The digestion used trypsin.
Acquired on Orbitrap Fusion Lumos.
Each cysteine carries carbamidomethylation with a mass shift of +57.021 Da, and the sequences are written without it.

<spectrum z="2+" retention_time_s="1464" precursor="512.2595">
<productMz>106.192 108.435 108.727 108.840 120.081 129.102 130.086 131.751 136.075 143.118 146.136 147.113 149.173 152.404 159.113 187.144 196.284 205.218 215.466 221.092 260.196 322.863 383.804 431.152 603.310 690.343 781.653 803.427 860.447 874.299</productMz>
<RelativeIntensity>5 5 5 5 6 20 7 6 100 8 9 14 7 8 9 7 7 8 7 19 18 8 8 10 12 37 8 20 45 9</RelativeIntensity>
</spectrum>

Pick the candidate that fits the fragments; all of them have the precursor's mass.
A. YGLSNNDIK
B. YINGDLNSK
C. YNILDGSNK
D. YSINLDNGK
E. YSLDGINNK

(A)
b and y ions matched: 7 for A, 2 for B, 2 for C, 2 for D and 2 for E.

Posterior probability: 99%
Ions assigned:
147.11 → y1
260.20 → y2
603.31 → y5
690.34 → y6
803.43 → y7
860.45 → y8
221.09 → b2
129.10 → y1-H2O
130.09 → y1-NH3
431.15 → internal SNND
136.08 → Imm-Y